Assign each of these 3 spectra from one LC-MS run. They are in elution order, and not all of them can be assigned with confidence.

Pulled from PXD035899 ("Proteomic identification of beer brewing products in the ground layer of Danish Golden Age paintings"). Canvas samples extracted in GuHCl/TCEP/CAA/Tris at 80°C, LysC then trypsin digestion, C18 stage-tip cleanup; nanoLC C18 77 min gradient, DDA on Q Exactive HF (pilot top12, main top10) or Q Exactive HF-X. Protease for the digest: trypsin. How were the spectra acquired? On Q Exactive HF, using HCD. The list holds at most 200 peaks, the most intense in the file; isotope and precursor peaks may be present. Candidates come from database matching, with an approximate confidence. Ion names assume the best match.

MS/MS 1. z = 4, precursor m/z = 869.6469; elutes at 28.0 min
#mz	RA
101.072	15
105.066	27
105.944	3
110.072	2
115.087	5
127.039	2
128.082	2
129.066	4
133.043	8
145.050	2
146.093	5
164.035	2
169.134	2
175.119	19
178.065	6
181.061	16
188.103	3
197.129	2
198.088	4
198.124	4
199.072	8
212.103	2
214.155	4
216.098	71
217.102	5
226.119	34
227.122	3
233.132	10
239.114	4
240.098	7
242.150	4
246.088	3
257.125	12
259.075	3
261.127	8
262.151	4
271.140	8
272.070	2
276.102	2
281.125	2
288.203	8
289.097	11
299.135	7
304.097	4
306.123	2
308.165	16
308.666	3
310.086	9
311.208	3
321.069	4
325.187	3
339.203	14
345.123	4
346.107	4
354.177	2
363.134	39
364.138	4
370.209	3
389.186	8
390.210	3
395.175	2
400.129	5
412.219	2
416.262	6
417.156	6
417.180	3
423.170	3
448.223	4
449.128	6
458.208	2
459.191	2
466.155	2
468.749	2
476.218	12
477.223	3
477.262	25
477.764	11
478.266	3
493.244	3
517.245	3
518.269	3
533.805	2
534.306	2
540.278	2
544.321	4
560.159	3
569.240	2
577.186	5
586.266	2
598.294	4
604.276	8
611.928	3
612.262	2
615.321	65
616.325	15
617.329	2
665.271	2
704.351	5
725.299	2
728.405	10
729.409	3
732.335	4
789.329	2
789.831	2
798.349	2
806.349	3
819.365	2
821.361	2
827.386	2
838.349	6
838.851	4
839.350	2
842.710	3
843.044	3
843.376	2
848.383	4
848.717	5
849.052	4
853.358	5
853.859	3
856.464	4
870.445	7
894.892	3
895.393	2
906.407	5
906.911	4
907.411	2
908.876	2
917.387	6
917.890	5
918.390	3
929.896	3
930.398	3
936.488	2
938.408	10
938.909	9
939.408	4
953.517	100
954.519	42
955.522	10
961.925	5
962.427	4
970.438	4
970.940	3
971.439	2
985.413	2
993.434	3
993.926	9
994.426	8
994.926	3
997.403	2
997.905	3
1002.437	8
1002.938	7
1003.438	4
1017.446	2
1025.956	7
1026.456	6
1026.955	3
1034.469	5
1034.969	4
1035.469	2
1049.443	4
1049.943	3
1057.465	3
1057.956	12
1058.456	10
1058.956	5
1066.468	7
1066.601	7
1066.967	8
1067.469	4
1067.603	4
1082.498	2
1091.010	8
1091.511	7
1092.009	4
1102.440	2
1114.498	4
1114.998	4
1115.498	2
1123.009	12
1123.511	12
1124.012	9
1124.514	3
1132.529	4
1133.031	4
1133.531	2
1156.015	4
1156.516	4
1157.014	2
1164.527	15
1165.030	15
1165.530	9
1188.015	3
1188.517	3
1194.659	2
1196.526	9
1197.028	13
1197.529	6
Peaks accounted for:
175.119,y1 +R
262.151,y2 +S
390.210,y3 +Q
518.269,y4 +Q
615.321,y5 +P
308.165,y5(2+)
728.405,y6 +I
856.464,y7 +Q
953.517,y8 +P
477.262,y8(2+)
1066.601,y9 +L
533.805,y9(2+)
1194.659,y10 +Q
216.098,b2 +SQ
363.134,b3 +M[+15.9949]
476.218,b4 +L
604.276,b5 +Q
732.335,b6 +Q
819.365,b7 +S
906.407,b8 +S
725.299,b12(2+)
789.329,b13(2+) +Q
853.358,b14(2+) +Q
917.387,b15(2+) +Q
997.403,b16(2+) +C[+57.0215]
598.294,y5-NH3
936.488,y8-NH3
468.749,y8-NH3(2+)
198.088,b2-H2O
199.072,b2-NH3
299.135,b3-CH4SO
345.123,b3-H2O
346.107,b3-NH3
412.219,b4-CH4SO
458.208,b4-H2O
459.191,b4-NH3
540.278,b5-CH4SO
586.266,b5-H2O
1002.437,b9-CH4SO
908.876,b15-NH3(2+)
188.103,a2
448.223,a4
198.124,internal PQ-CO
214.155,internal LQ-CO
226.119,internal PQ
233.132,internal M[+15.9949]L-CO
242.150,internal LQ
257.125,internal QQ
261.127,internal M[+15.9949]L
276.102,internal QM[+15.9949]
289.097,internal QC[+57.0215]
321.069,internal C[+57.0215]C[+57.0215]
339.203,internal QLP
354.177,internal PQQ
370.209,internal LQQ
389.186,internal QM[+15.9949]L
417.156,internal QQC[+57.0215]
449.128,internal QC[+57.0215]C[+57.0215]
517.245,internal QM[+15.9949]LQ
577.186,internal QQC[+57.0215]C[+57.0215]
101.072,imm(Q)
110.072,imm(H)
133.043,imm(C(cam))
217.102,b2 isotope
227.122,internal PQ isotope
308.666,y5(2+) isotope
364.138,b3 isotope
477.223,b4 isotope
477.764,y8(2+) isotope
478.266,y8(2+) 2nd isotope
534.306,y9(2+) isotope
616.325,y5 isotope
617.329,y5 2nd isotope
729.409,y6 isotope
789.831,b13(2+) isotope
853.859,b14(2+) isotope
907.411,b8 isotope
917.890,b15(2+) isotope
918.390,b15(2+) 2nd isotope
954.519,y8 isotope
955.522,y8 2nd isotope
997.905,b16(2+) isotope
1003.438,b9-CH4SO isotope
1067.603,y9 isotope
Sequence: SQM[+15.9949]LQQSSC[+57.0215]HVM[+15.9949]QQQC[+57.0215]C[+57.0215]QQLPQIPQQSR (confidence 0.99)

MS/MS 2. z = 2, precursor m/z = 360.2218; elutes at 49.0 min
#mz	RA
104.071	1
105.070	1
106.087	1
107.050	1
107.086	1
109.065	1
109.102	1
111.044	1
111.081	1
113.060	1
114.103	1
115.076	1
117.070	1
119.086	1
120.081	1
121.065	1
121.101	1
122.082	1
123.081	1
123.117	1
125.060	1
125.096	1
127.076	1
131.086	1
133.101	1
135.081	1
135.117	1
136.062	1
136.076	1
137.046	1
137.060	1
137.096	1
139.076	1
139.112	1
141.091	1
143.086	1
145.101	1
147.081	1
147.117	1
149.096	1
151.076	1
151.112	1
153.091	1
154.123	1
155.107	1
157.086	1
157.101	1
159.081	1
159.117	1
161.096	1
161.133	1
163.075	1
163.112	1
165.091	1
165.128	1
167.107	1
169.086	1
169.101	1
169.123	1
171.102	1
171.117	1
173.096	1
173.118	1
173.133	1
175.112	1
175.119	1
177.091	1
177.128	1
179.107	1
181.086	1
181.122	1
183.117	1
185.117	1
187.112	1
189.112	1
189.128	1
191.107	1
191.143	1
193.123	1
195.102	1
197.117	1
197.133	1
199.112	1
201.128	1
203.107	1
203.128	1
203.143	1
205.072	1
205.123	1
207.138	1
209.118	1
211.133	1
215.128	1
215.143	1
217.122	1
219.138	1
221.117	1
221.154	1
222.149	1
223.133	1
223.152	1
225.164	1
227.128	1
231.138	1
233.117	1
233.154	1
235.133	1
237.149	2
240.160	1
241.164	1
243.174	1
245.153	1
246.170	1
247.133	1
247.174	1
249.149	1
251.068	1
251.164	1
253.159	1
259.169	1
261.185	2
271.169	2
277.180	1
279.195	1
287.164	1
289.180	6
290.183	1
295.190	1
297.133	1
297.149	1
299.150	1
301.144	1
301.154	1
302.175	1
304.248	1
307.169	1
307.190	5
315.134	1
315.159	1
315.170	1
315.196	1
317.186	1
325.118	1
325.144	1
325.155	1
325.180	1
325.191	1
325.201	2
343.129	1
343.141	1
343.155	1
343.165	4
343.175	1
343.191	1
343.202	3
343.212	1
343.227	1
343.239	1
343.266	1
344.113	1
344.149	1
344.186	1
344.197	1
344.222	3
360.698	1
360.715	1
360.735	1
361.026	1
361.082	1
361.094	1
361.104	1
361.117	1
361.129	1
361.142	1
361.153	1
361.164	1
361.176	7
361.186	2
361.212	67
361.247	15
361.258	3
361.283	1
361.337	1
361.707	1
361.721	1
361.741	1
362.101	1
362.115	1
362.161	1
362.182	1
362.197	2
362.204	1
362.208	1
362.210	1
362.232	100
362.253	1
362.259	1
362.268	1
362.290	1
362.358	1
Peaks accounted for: -
Sequence: no reliable match

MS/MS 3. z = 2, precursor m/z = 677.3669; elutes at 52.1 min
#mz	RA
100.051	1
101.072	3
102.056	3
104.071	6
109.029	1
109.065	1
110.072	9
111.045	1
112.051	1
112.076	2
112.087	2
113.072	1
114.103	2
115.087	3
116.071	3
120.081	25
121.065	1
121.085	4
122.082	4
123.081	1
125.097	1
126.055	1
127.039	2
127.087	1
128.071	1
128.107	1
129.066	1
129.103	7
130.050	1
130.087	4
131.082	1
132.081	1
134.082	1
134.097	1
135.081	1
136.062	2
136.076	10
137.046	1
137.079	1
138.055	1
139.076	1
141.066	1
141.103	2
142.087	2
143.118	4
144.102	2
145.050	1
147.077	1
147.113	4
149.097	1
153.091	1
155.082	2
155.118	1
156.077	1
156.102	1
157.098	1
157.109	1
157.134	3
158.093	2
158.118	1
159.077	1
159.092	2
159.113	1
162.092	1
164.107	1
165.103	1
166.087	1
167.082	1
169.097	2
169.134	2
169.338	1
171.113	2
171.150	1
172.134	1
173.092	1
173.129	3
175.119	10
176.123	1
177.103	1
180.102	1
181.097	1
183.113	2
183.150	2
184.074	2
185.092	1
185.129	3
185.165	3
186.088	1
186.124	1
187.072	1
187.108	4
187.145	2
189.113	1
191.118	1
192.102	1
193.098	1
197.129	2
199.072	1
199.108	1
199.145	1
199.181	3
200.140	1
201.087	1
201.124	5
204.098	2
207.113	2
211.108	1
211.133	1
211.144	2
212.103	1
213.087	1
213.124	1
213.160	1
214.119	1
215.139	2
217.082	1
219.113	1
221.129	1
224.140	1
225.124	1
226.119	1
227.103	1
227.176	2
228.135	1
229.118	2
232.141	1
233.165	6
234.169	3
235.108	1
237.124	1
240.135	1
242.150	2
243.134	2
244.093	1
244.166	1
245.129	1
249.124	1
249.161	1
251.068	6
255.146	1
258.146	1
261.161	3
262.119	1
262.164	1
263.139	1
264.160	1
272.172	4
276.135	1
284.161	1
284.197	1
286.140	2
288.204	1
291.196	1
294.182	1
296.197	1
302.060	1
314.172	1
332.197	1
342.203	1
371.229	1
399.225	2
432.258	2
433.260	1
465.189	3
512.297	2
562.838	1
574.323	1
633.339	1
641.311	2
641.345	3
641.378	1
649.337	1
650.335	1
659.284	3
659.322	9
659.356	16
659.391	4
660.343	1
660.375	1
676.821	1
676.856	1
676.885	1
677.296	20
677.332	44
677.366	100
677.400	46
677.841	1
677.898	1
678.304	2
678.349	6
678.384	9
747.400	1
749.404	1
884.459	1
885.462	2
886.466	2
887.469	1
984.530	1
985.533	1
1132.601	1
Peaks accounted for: -
Sequence: not identified